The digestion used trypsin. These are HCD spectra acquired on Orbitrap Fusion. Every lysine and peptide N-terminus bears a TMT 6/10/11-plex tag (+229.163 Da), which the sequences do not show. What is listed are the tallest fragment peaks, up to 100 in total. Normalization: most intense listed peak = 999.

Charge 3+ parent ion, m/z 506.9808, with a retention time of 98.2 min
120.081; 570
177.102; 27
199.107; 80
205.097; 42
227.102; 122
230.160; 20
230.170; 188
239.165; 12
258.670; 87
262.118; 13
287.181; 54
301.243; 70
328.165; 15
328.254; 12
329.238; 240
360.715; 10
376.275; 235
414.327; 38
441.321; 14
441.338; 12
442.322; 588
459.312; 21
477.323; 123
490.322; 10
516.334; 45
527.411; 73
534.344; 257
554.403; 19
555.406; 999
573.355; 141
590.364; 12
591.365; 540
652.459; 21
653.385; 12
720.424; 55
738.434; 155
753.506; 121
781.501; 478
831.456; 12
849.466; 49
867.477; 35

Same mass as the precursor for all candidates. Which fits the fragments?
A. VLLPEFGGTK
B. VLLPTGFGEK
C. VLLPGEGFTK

(A)
Matched b and y ions stand at 12 for A, 7 for B and 8 for C.

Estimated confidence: 99%
Fragment ions:
120.081 imm. F
177.102 internal FG-CO
199.107 internal PE-CO
205.097 internal FG
227.102 internal PE
230.160 y2-H2O 2+
230.170 whole tag
239.165 y2 2+
258.670 y3-H2O 2+
262.118 internal FGG
287.181 y4-H2O 2+
301.243 a1
329.238 b1
360.715 y5-H2O 2+
376.275 y1
414.327 a2
442.322 b2
459.312 y2-H2O
477.323 y2
516.334 y3-H2O
527.411 a3
534.344 y3
555.406 b3
573.355 y4-H2O
591.365 y4
652.459 b4
720.424 y5-H2O
738.434 y5
753.506 a5
781.501 b5
849.466 y6-H2O
867.477 y6